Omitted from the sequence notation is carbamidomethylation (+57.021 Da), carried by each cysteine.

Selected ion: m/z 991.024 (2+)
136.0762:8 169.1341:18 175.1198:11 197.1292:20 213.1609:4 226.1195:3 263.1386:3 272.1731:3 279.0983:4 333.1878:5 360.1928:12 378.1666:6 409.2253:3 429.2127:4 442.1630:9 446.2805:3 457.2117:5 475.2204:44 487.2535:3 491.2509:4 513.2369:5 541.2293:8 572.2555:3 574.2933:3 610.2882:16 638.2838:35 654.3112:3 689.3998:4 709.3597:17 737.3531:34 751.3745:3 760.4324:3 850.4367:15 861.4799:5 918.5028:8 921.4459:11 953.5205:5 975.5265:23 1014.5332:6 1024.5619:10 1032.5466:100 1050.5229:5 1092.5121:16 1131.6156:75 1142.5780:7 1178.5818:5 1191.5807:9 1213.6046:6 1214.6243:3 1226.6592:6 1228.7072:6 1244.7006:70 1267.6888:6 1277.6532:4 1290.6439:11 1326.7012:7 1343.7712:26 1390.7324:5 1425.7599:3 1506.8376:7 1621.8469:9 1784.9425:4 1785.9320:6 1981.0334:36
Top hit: PVYDYVIVGGGTAGSVIASR
Probability: 0.99
Alternative assignments: none close
PTMs: none; Molecular formula: C89H141N23O28; Bond coverage: 14 of 19; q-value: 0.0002; Protein match: Choline oxidase (codA, A0ABY3YZV9); Protein's organism: Streptomyces rimosus; Residues whose order the peaks leave open: P1-V2, G14-I17, A18-S19
Peaks accounted for:
1032.5466	y12
1131.6156	y13
1244.7006	y14
475.2204	b4
1981.0334	precursor
638.2838	b5
737.3531	b6
1343.7712	y15
975.5265	y11
197.1292	b2
169.1341	a2
709.3597	a6
610.2882	a5
850.4367	b7
360.1928	b3
175.1198	y1
1621.8469	y17
442.1630	int. YDY
541.2293	int. VYDY
918.5028	y10
136.0762	imm. Y
1506.8376	y16
378.1666	int. VYD
1014.5332	y12-H2O
457.2117	b4-H2O
333.1878	y3
861.4799	y9
689.3998	y7
491.2509	int. DYVI
279.0983	int. YD
213.1609	int. VI
760.4324	y8
263.1386	int. VY

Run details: Species sampled: Streptomyces rimosus subsp. rimosus. Conditions of this sample: material: cells. The proteins had been digested by trypsin. Acquisition was done on Q Exactive HF. Fragments with a clear isotope pattern were recalculated as singly charged ions.